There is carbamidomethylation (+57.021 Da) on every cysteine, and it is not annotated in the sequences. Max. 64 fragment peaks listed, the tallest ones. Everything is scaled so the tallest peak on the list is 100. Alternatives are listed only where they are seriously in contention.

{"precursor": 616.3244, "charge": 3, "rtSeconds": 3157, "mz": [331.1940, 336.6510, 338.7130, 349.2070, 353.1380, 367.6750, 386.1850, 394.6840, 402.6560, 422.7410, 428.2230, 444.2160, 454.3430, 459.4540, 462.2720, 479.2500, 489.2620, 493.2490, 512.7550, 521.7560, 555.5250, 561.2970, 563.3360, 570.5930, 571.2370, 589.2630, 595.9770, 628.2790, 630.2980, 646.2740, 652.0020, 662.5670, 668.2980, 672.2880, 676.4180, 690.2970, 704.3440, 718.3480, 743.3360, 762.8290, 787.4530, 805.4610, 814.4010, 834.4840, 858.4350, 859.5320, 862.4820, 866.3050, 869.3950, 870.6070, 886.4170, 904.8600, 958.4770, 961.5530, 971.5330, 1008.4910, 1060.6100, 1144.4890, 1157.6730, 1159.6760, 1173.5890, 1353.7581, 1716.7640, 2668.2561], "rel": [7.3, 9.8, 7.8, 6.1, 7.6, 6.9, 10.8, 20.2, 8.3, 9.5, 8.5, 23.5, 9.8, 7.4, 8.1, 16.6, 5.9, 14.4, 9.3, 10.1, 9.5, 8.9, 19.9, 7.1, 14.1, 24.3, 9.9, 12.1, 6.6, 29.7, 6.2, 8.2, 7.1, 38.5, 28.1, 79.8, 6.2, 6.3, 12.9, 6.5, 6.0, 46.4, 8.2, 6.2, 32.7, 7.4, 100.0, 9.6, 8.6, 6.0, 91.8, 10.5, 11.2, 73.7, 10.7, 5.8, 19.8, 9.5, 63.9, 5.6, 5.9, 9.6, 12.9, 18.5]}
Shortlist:
  DRESTTPVVGEITLTTK - very high
Mods: none; Elemental formula: C78H135N21O30; Monoisotopic mass: 1845.9684 Da; Cleavages seen: 9 of 16; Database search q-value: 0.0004; Measured neutral mass: 1845.951 Da
Marked peaks:
349.2070 → y3
563.3360 → y5
676.4180 → y6
338.7130 → y6++
805.4610 → y7
862.4820 → y8
961.5530 → y9
1060.6100 → y10
1157.6730 → y11
589.2630 → b5
690.2970 → b6
886.4170 → b8
493.2490 → b9++
521.7560 → b10++
331.1940 → y3-H2O
787.4530 → y7-H2O
422.7410 → y8-H2O++
571.2370 → b5-H2O
672.2880 → b6-H2O
336.6510 → b6-H2O++
869.3950 → b8-NH3
512.7550 → b10-H2O++

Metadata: The peptides result from digestion with trypsin. The measurements were made on timsTOF Pro.